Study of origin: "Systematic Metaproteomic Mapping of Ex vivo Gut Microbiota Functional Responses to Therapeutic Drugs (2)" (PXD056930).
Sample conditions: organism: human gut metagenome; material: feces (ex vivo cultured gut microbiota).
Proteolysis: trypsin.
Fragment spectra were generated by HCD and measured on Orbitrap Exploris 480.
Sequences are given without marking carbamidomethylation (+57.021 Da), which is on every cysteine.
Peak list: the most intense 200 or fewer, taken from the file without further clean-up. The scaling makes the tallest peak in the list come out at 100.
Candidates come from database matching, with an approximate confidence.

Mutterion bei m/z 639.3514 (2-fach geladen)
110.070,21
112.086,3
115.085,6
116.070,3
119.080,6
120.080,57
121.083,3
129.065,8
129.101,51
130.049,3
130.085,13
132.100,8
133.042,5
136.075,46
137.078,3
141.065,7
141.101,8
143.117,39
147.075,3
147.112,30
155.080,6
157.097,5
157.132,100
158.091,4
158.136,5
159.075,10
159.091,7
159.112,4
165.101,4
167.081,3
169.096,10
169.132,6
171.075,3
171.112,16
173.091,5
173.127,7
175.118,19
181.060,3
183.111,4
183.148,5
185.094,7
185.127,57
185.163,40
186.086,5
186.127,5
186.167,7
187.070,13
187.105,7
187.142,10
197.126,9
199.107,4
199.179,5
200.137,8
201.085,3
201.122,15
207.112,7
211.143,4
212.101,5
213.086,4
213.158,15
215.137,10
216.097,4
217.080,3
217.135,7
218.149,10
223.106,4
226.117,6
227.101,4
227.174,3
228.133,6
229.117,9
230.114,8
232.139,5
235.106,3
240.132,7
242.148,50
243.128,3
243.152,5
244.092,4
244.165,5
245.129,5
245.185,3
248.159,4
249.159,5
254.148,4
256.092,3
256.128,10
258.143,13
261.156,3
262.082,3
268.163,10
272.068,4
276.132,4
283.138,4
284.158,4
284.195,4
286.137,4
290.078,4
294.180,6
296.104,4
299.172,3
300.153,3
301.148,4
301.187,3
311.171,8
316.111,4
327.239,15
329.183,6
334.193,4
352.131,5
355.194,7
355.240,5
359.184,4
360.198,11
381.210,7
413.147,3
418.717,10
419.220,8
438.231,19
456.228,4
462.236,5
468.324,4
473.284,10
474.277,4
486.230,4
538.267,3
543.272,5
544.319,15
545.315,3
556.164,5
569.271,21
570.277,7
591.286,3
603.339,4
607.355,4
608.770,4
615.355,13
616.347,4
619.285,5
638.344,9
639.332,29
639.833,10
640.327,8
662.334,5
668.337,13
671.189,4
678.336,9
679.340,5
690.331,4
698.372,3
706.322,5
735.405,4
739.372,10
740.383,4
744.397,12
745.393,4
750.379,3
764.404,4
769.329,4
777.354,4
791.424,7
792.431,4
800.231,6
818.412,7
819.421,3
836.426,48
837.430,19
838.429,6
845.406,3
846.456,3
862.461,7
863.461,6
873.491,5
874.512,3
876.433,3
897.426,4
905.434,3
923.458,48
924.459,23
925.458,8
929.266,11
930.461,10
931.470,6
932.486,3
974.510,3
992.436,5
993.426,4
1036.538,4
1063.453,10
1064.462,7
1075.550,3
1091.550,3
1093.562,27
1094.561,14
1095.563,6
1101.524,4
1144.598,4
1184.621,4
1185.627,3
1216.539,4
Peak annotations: 147.112 -> y1 +K | 218.149 -> y2 +A | 381.210 -> y3 +Y | 438.231 -> y4 +G | 569.271 -> y5 +M | 668.337 -> y6 +V | 739.372 -> y7 +A | 836.426 -> y8 +P | 418.717 -> y8^2 | 923.458 -> y9 +S | 462.236 -> y9^2 | 1036.538 -> y10 +I | 1093.562 -> y11 +G | 185.127 -> b2 +AL | 242.148 -> b3 +G | 129.101 -> y1-H2O | 130.085 -> y1-NH3 | 200.137 -> y2-H2O | 201.122 -> y2-NH3 | 1075.550 -> y11-H2O | 157.132 -> a2 | 141.101 -> int PA-CO | 143.117 -> int LG-CO | 169.096 -> int PA | 171.112 -> int LG | 207.112 -> int YA-CO | 235.106 -> int YA | 240.132 -> int GIS-H2O | 256.128 -> int SPA | 258.143 -> int GIS | 268.163 -> int PAV | 284.195 -> int LGI | 352.131 -> int MGY | 355.194 -> int GISP | 619.285 -> int PAVMGY | 136.075 -> immonium Y | 137.078 -> immonium Y 13C | 158.136 -> a2 13C | 243.152 -> b3 13C | 419.220 -> y8^2 13C | 570.277 -> y5 13C | 837.430 -> y8 13C | 838.429 -> y8 13C2 | 924.459 -> y9 13C | 925.458 -> y9 13C2 | 1094.561 -> y11 13C | 1095.563 -> y11 13C2
Putative peptide: ALGISPAVMGYAK, secure
Mods: none | Elemental formula: C58H96N14O16S | Precursor mass error: +2.6 ppm | Matched intensity: 47% | Bond coverage: 11 of 12 | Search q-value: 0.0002 | Residues the ladder does not order: A1-L2
Likely also present: RVVINKDTTTIIDGVGEEAAIQGR (4+, m/z 639.60): 175.118 -> y1 | 232.139 -> y2 | 355.240 -> b3 | 360.198 -> y3 | 468.324 -> b4 | 544.319 -> y5 | 615.355 -> y6 | 744.397 -> y7 | 930.461 -> y9